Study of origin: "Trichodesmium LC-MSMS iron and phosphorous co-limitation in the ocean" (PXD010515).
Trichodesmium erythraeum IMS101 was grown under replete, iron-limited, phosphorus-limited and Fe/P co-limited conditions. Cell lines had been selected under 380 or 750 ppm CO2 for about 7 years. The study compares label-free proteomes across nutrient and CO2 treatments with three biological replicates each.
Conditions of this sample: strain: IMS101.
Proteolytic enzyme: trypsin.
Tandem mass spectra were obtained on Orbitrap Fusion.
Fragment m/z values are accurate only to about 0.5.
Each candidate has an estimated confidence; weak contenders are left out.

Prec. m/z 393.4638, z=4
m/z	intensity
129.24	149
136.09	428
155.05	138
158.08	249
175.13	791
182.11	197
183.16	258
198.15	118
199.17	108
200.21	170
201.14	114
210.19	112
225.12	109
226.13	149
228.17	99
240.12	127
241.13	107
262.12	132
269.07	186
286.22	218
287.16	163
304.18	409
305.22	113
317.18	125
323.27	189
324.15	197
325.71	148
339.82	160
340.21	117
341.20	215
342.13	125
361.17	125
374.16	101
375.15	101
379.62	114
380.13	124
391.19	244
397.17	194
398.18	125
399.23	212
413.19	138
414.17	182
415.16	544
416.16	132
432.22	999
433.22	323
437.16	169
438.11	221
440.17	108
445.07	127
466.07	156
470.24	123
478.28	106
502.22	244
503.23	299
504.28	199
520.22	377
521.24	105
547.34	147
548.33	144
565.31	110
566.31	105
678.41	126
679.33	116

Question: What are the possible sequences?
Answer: KLVHSLFNEAQER
Confidence in the match: 0.99
Runners-up: nothing close

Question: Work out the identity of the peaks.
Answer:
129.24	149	unknown
136.09	428	unknown
155.05	138	unknown
158.08	249	y1-NH3
175.13	791	y1
182.11	197	unknown
183.16	258	unknown
198.15	118	unknown
199.17	108	unknown
200.21	170	unknown
201.14	114	unknown
210.19	112	unknown
225.12	109	b2-NH3
226.13	149	unknown
228.17	99	unknown
240.12	127	unknown
241.13	107	unknown
262.12	132	unknown
269.07	186	unknown
286.22	218	unknown
287.16	163	unknown
304.18	409	y2
305.22	113	unknown
317.18	125	unknown
323.27	189	b3-H2O
324.15	197	unknown
325.71	148	unknown
339.82	160	b6^2
340.21	117	unknown
341.20	215	b3
342.13	125	unknown
361.17	125	unknown
374.16	101	unknown
375.15	101	unknown
379.62	114	unknown
380.13	124	unknown
391.19	244	unknown
397.17	194	unknown
398.18	125	unknown
399.23	212	unknown
413.19	138	unknown
414.17	182	y3-H2O
415.16	544	y3-NH3
416.16	132	y3-NH3 13C
432.22	999	y3
433.22	323	y3 13C
437.16	169	unknown
438.11	221	unknown
440.17	108	unknown
445.07	127	unknown
466.07	156	unknown
470.24	123	b8^2
478.28	106	b4
502.22	244	unknown
503.23	299	y4
504.28	199	unknown
520.22	377	unknown
521.24	105	unknown
547.34	147	b5-H2O or y9^2
548.33	144	unknown
565.31	110	b5
566.31	105	unknown
678.41	126	b6
679.33	116	unknown

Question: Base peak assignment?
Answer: For m/z 432.22, the assignment is y3: the last 3 residues (QER), charge 1+.